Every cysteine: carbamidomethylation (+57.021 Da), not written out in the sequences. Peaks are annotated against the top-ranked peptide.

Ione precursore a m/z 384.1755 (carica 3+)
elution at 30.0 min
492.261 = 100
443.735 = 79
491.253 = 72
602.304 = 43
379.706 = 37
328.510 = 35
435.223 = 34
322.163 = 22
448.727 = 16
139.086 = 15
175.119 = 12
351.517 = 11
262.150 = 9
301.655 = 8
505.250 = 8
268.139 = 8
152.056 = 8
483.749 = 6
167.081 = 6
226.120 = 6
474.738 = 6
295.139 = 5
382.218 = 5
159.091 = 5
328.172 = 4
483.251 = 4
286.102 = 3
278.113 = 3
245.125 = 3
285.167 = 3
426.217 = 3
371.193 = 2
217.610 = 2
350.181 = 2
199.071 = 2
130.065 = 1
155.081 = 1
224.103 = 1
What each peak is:
y1	175.119
y2	262.150
y4	505.250
y5	602.304
y5(2+)	301.655
y6(2+)	379.706
y7(2+)	443.735
y8(2+)	492.261
y8(3+)	328.510
y2-NH3	245.125
y6-NH3(2+)	371.193
y7-NH3(2+)	435.223
y8-H2O(2+)	483.251
y8-NH3(2+)	483.749
b2-H3PO4	167.081
b3-H3PO4	295.139
parent-H3PO4(3+)	351.517
int(PG)	155.081
int(PQ)	226.120
int(QR)	285.167
int(PQR)	382.218
immonium W	159.091
Assignment: S[Phospho]PQRPGWSR
Est. probability: 99%
Could also be: none found
Modifications: phosphorylation on S1 | Monoisotopic mass: 1149.5081 Da | Explained intensity: 72% | Bonds covered: 7 of 8 | Protein match: Serine/arginine repetitive matrix protein 2 (SRRM2, Q9UQ35) | Residues: 536-544 | Protein's organism: Homo sapiens | Stretches of unproven order: G6-W7

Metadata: Sample source (organism): Homo sapiens. Conditions of this sample: material: cancer cell line. The peptides result from digestion with trypsin. Instrument used: Q Exactive Plus.